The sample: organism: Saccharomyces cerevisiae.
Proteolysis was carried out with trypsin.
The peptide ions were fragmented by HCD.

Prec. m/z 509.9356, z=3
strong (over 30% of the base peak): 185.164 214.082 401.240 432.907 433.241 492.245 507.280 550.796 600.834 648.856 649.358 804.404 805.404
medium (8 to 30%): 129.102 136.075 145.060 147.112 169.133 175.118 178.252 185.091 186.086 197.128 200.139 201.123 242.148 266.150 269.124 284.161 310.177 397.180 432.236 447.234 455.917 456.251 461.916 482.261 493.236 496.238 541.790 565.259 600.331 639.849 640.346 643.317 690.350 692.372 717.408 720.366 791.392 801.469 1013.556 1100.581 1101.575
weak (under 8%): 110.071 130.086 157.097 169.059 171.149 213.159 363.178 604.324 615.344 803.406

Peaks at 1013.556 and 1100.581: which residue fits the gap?
Gap 87.025: serine (S), residue mass 87.032.

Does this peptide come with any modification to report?
None to report.

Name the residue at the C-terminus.
Lysine, K.

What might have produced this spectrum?
GSSPVSPDKRPSWK (prob. 99%)

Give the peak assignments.
| m/z | ion |
|---|---|
| 649.358 | y_11^2+ M+1 |
| 550.796 | y_9^2+ |
| 401.240 | y_6^2+ |
| 648.856 | y_11^2+ |
| 433.241 | y_11^3+ M+1 |
| 432.907 | y_11^3+ |
| 600.834 | y_10^2+ M+1 |
| 214.082 | b_3-H2O |
| 507.280 | y_8^2+ |
| 284.161 | internal SPV |
| 600.331 | y_10^2+ |
| 147.112 | y_1 |
| 692.372 | y_12^2+ |
| 129.102 | y_1-H2O |
| 1013.556 | y_8 |
| 461.916 | y_12^3+ |
| 496.238 | internal PVSPD |
| 801.469 | y_6 |
| 266.150 | internal SPV-H2O |
| 541.790 | y_9-H2O^2+ |
| 1101.575 | y_9 M+1 |
| 640.346 | y_11-NH3^2+ |
| 639.849 | y_11-H2O^2+ |
| 1100.581 | y_9 |
| 145.060 | b_2 |
| 130.086 | y_1-NH3 |